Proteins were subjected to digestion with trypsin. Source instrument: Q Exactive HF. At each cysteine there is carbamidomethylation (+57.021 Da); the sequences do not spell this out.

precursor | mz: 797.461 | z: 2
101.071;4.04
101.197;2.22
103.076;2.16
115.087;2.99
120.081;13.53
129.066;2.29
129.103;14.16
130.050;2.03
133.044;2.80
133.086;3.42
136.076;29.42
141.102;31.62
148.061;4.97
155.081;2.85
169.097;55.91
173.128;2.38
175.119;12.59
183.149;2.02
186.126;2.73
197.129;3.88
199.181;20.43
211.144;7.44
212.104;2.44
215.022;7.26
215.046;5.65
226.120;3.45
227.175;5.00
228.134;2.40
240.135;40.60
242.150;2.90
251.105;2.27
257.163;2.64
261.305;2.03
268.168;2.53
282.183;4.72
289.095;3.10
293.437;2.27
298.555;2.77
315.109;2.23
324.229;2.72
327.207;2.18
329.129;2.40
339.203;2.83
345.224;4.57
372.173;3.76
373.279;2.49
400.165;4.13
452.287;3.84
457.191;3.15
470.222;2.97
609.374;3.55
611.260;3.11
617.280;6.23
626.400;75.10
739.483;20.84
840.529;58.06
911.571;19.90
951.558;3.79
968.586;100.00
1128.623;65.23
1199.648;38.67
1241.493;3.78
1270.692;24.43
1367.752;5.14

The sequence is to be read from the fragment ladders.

Precursor m/z 797.461 at 2+ works out to 1592.907 Da neutral mass.

Beginning at water plus a proton (19.018), read the y ions from the C-terminus:
y1 175.119: +156.101 = R
y3 345.224: +170.105 = a gap (could be A + V, or G + L/I, in either order)
y 626.400: +281.176 = a gap, not read here
y 739.483: +113.083 = L/I
y 840.529: +101.046 = T
y 911.571: +71.042 = A
y 968.586: +57.015 = G
y 1128.623: +160.037 = C(+57.02)
y 1199.648: +71.025 = A
y 1270.692: +71.044 = A
y 1367.752: +97.060 = P
Delta mass, final y ion to intact peptide (MH+): 226.16 = perhaps L/I + L/I

b ladder as read from the N-terminus, with a proton (1.007) as the base:
b2 227.175: +226.168 = perhaps L/I + L/I
b3 324.229: +97.054 = P

That gives <226.168>PAACGATL<281.176><170.105>R; these steps do not settle the rest. Mass does not tell L from I, so L stands for either.

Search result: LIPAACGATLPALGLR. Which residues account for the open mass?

LI accounts for the 226.168 gap (calc. 226.168).
PAL accounts for the 281.176 gap (calc. 281.174).
GL accounts for the 170.105 gap (calc. 170.106).
Total: 1592.907 Da calculated, 1592.907 Da from the precursor.

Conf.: 0.99
Fragment ions: 101.071 int GA-28; 129.066 int GA; 133.044 immonium C(cam); 141.102 int PA-28; 169.097 int PA; 175.119 y1; 183.149 int IP-28; 199.181 a2; 211.144 int IP; 227.175 b2; 240.135 int PAA; 242.150 int ALG; 282.183 int IPA; 289.095 int ACG; 324.229 b3; 339.203 int PALG; 345.224 y3; 400.165 int PAAC; 452.287 int PALGL; 609.374 y6-17; 626.400 y6; 739.483 y7; 840.529 y8; 911.571 y9; 951.558 y10-17; 968.586 y10; 1128.623 y11; 1199.648 y12; 1270.692 y13; 1367.752 y14